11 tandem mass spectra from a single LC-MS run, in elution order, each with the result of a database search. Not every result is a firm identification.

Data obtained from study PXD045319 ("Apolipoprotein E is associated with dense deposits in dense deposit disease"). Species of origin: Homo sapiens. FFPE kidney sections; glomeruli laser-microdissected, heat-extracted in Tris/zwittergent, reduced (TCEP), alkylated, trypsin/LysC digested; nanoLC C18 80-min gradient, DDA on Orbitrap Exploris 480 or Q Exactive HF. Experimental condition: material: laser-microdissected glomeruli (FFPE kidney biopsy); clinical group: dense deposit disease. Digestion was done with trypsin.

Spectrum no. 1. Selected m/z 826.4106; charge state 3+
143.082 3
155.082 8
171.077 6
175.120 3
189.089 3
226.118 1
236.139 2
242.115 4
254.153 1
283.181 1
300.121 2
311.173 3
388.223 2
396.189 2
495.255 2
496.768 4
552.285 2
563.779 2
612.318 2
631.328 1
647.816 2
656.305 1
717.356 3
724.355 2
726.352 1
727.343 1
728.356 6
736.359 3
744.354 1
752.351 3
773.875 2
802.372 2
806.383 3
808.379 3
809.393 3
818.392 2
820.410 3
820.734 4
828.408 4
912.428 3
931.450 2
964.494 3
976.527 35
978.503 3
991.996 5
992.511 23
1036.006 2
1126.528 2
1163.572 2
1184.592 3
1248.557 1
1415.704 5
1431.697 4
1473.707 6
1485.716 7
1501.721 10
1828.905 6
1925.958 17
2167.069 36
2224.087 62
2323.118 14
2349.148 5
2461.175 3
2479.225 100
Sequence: GPVGPSGPPGKDGTSGHP[Oxidation]GPIGP[Oxidation]P[Oxidation]GPR
P(correct): 15%
Also possible: GPVGPSGPPGKDGTSGHP[Oxidation]GPIGPP[Oxidation]GP[Oxidation]R (confidence 15%); none of these (confidence 70%)
Peak annotations for the leading candidate:
  175.12 y1+
  612.32 y6+
  992.51 y10+
  496.77 y10++
  1431.70 y15+
  773.88 y16++
  1828.91 y19+
  1925.96 y20+
  992.00 y21++
  2167.07 y23+
  2224.09 y24+
  2323.12 y25+
  155.08 b2+
  254.15 b3+
  311.17 b4+
  495.26 b6+
  552.29 b7+
  1485.72 b17+
  828.41 b19++
  236.14 b3-H2O+
  631.33 b8-H2O+
  820.41 precursor-H2O+++
  820.73 precursor-NH3+++
  143.08 int P[Oxidation]G-CO
  171.08 int P[Oxidation]G
  189.09 int TS
  242.12 int GPS

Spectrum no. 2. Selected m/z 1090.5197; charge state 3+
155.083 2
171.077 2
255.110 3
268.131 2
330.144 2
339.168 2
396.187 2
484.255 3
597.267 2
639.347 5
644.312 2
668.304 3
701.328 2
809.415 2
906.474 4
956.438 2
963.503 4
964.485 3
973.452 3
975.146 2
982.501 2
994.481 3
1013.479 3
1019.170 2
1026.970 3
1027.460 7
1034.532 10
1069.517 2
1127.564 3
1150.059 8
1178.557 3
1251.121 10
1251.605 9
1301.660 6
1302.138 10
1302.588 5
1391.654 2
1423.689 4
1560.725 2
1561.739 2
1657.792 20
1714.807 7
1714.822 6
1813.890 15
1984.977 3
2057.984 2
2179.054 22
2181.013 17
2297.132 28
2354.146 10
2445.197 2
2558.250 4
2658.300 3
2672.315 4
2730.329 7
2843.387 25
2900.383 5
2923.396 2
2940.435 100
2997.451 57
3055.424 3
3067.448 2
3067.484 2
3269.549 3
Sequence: GSAGPP[Oxidation]GATGFP[Oxidation]GAAGRVGP[Oxidation]P[Oxidation]GPSGNAGPP[Oxidation]GPP[Oxidation]GPAGK
P(correct): 15%
Also possible: GSAGPP[Oxidation]GATGFP[Oxidation]GAAGRVGPP[Oxidation]GP[Oxidation]SGNAGPP[Oxidation]GPP[Oxidation]GPAGK (confidence 15%); none of these (confidence 70%)
Peak annotations for the leading candidate:
  639.35 y7+
  809.42 y9+
  906.47 y10+
  963.50 y11+
  1034.53 y12+
  1984.98 y22+
  2354.15 y27+
  1251.12 y28++
  2558.25 y29+
  2730.33 y31+
  2900.38 y33+
  2997.45 y34+
  255.11 b4-H2O+
  1423.69 b17-H2O+
  3269.55 precursor+
  268.13 int GPP[Oxidation]
  330.14 int SGNA
  339.17 int AGPP[Oxidation]
  396.19 int P[Oxidation]GPAG

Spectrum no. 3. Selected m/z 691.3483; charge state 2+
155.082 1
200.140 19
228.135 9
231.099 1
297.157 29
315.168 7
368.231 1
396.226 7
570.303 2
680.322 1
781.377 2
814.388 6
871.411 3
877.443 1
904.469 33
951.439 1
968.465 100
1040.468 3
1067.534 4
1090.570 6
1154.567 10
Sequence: GGISVPGPM[Oxidation]GPSGPR
P(correct): 60%
Also possible: GGISVPGP[Oxidation]MGPSGPR (confidence 25%); none of these (confidence 15%)
From protein: Collagen alpha-1(I) chain (COL1A1, P02452) | Organism: Homo sapiens
Peak annotations for the leading candidate:
  570.30 y6+
  814.39 y8+
  871.41 y9+
  968.47 y10+
  1067.53 y11+
  1154.57 y12+
  228.14 b3+
  315.17 b4+
  904.47 y10-CH4SO+
  951.44 y10-NH3+
  1090.57 y12-CH4SO+
  297.16 b4-H2O+
  396.23 b5-H2O+
  200.14 a3+
  155.08 int PG

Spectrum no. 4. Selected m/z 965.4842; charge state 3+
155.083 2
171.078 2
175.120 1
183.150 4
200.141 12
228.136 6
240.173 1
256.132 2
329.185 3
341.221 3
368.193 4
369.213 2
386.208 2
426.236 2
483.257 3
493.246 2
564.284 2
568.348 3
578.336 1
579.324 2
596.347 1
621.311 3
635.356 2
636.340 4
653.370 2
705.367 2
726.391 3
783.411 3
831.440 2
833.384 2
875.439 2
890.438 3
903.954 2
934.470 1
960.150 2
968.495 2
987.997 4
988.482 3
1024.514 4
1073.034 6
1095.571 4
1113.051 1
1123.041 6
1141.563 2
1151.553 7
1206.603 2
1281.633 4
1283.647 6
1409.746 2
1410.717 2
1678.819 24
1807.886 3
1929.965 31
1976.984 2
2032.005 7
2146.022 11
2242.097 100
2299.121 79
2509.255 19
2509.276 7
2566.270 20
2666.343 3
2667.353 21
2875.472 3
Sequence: [Carbamidomethyl]-GLTGPIGPPGPAGAPGDKGESGPSGPAGPTGAR
P(correct): 25%
Also possible: none of these (confidence 75%)
Peak annotations:
  175.12 y1+
  726.39 y8+
  783.41 y9+
  1024.51 y12+
  1073.03 y25++
  2242.10 y26+
  2299.12 y27+
  1206.60 y28++
  2509.26 y29+
  2566.27 y30+
  1283.65 y30++
  2667.35 y31+
  228.14 b2+
  329.19 b3+
  386.21 b4+
  483.26 b5+
  596.35 b6+
  653.37 b7+
  1113.05 y26-NH3++
  1141.56 y27-NH3++
  368.19 b4-H2O+
  578.34 b6-H2O+
  635.36 b7-H2O+
  200.14 a2+
  568.35 a6+
  155.08 int GP
  256.13 int TGP
  369.21 int LTGP

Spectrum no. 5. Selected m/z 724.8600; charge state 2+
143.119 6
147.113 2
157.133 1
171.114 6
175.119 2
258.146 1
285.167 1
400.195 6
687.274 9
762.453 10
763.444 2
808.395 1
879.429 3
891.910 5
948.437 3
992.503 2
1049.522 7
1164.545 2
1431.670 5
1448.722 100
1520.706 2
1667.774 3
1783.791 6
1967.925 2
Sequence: RQN[Deamidated]GDDPLLTYR
P(correct): 90%
PTMs: deamidation on N3 | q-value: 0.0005 | From protein: Prelamin-A/C (LMNA, P02545) | Organism: Homo sapiens
Peak annotations:
  175.12 y1+
  762.45 y6+
  992.50 y8+
  1049.52 y9+
  1164.55 y10+
  285.17 b2+
  400.20 b3+
  687.27 b6+
  1448.72 precursor+

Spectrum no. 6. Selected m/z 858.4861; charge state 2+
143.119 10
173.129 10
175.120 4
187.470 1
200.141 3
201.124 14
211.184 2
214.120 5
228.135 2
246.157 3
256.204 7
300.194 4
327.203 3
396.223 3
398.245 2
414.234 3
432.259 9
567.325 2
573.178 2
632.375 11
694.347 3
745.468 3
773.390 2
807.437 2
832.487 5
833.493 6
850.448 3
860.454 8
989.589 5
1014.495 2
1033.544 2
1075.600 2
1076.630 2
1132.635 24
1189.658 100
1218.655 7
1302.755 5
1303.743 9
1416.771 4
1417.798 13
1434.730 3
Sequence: SLVNLGGSK[Formyl]SISISVAR
P(correct): 90%
PTMs: formylation on K9 | From protein: Keratin, type II cytoskeletal 1 (KRT1, P04264) | Organism: Homo sapiens
Peak annotations:
  175.12 y1+
  246.16 y2+
  432.26 y4+
  632.38 y6+
  745.47 y7+
  832.49 y8+
  1075.60 y10+
  1132.64 y11+
  1189.66 y12+
  1302.76 y13+
  1416.77 y14+
  201.12 b2+
  300.19 b3+
  414.23 b4+
  396.22 b4-H2O+
  567.33 b6-NH3+
  173.13 a2+
  200.14 int NL-CO
  214.12 int VN
  228.14 int NL
  327.20 int LVN

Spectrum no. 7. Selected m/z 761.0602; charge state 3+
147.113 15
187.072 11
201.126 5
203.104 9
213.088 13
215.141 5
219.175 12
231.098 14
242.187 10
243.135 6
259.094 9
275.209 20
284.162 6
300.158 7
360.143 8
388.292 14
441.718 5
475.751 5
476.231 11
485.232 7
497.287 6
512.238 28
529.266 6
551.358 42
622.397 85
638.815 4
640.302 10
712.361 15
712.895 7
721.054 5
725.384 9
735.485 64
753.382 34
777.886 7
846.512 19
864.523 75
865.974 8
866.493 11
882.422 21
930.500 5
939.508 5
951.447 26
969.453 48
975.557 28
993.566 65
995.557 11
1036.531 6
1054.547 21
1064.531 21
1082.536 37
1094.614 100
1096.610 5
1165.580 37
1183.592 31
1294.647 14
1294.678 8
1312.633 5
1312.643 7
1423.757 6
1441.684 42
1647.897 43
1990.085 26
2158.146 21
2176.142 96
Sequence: unknown

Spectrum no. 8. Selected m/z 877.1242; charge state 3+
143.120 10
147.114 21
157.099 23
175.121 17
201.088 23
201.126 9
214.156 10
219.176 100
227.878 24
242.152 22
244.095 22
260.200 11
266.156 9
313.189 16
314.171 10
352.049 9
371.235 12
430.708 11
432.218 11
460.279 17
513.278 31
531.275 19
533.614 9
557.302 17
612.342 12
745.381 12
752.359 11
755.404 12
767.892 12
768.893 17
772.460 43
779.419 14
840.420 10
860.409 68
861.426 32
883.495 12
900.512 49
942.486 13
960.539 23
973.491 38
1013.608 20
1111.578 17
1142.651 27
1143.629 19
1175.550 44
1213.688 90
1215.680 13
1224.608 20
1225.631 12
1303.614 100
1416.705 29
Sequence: no reliable match

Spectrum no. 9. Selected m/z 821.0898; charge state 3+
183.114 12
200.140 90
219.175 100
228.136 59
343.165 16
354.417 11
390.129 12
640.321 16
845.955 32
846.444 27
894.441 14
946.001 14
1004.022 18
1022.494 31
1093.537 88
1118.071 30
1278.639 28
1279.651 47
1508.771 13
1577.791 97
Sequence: NLDLDSIIAEVK[Carbamidomethyl]AQYEEIANR
P(correct): 35%
Also possible: none of these (confidence 65%)
Peak annotations:
  894.44 y7+
  1022.49 y8+
  1093.54 y9+
  1278.64 y10+
  1577.79 y13+
  845.96 y14++
  946.00 y16++
  228.14 b2+
  343.17 b3+
  200.14 a2+

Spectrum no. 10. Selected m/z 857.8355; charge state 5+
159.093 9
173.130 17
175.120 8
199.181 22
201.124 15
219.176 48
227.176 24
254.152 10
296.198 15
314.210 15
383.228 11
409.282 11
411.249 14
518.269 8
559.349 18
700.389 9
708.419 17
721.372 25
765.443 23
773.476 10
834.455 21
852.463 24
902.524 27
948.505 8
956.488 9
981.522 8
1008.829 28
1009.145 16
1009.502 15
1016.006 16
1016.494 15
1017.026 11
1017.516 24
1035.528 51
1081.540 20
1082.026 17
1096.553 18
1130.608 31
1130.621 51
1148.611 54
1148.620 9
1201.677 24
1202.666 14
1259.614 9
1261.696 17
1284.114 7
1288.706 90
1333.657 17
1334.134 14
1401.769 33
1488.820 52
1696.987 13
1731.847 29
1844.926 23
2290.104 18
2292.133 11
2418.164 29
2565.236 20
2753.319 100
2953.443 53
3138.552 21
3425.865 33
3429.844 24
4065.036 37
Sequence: [Carbamidomethyl]-KYSVWIGGSILASLSTFQQMWISKQEYDESGPSIVHR
P(correct): 60%
Also possible: K[Carbamidomethyl]YSVWIGGSILASLSTFQQMWISKQEYDESGPSIVHR (confidence 10%); none of these (confidence 30%)
Peak annotations for the leading candidate:
  175.12 y1+
  411.25 y3+
  708.42 y6+
  765.44 y7+
  383.23 y7++
  852.46 y8+
  981.52 y9+
  1096.55 y10+
  1259.61 y11+
  1731.85 y15+
  1844.93 y16+
  1016.01 y17++
  1081.54 y18++
  2290.10 y19+
  2418.16 y20+
  2565.24 y21+
  1333.66 y22++
  2753.32 y23+
  2953.44 y25+
  1008.83 y26+++
  721.37 b5+
  834.46 b6+
  948.51 b8+
  1035.53 b9+
  518.27 b9++
  1148.61 b10+
  1261.70 b11+
  254.15 y4-NH3++
  1017.52 b9-H2O+
  1130.61 b10-H2O+
  1401.77 b13-H2O+
  173.13 int SI-CO
  199.18 int IL-CO
  201.12 int SI
  227.18 int IL
  296.20 int SIL-H2O
  314.21 int SIL
  159.09 immonium W

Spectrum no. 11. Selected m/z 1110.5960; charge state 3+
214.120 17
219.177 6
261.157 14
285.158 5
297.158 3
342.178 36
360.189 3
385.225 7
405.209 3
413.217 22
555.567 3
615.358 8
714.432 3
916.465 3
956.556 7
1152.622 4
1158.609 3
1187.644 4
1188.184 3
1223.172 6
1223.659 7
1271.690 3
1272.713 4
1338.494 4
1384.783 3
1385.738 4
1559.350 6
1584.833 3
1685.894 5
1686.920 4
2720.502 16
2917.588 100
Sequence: [Carbamidomethyl]-VGAGAPVYLAAVLEYLTAEILELAGNAARDNK
P(correct): 40%
Also possible: none of these (confidence 60%)
Peak annotations:
  261.16 y2+
  916.47 y9+
  1271.69 y12+
  1584.83 y15+
  1685.89 y16+
  1187.64 y22++
  1223.17 y23++
  2917.59 y27+
  214.12 b2+
  285.16 b3+
  342.18 b4+
  413.22 b5+
  385.23 a5+
  297.16 int AGAP
  615.36 int PVYLAA